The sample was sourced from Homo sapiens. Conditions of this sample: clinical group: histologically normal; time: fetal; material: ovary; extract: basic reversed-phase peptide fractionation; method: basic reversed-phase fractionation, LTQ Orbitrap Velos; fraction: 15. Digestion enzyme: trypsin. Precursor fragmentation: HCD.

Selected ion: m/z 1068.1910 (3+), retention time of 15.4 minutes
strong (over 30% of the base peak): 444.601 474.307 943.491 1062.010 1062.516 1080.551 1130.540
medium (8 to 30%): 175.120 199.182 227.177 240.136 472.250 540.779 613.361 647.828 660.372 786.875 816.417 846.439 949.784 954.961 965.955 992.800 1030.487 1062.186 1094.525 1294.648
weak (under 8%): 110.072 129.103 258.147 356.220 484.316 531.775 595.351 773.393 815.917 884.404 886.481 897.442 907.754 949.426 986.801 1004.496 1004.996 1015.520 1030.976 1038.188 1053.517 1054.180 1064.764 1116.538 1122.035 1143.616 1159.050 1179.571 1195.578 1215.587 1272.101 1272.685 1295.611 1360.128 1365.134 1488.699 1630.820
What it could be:
1. LIEKEC(cam)LEKESRDYDVDHPGEADSVLR (confident, 99%)
Modifications: carbamidomethylation on C6
Theoretical neutral mass: 3201.5248 Da
Explained intensity: 86%
Stretches of unproven order: S11-D13, G20-E21, A22-D23, S24-L26
Peaks accounted for: {"110.072": "imm H", "175.120": "y1", "199.182": "a2", "227.177": "b2", "240.136": "int(EK-H2O)", "258.147": "int(EK)", "356.220": "b3", "472.250": "y9++", "474.307": "y4", "484.316": "b4", "531.775": "y10-H2O++", "540.779": "y10++", "595.351": "b5-H2O", "613.361": "b5", "647.828": "y12++", "660.372": "y6", "773.393": "b6", "786.875": "y14++", "815.917": "b13++", "816.417": "b13++ 13C", "846.439": "y8", "886.481": "b7", "897.442": "b14++", "943.491": "y9", "949.784": "y24+++", "954.961": "b15++", "965.955": "y17++", "992.800": "y25+++", "1004.496": "b16++", "1004.996": "b16++ 13C", "1015.520": "b8", "1062.010": "b17++", "1062.186": "prec-H2O+++", "1062.516": "prec-NH3+++", "1080.551": "y10", "1094.525": "y19++", "1122.035": "b18-NH3++", "1130.540": "b18++", "1143.616": "b9", "1159.050": "y20++", "1195.578": "y11", "1215.587": "y21++", "1272.101": "b21++", "1294.648": "y12", "1295.611": "y22++", "1360.128": "y23++", "1365.134": "b23++", "1488.699": "y25++", "1630.820": "b13"}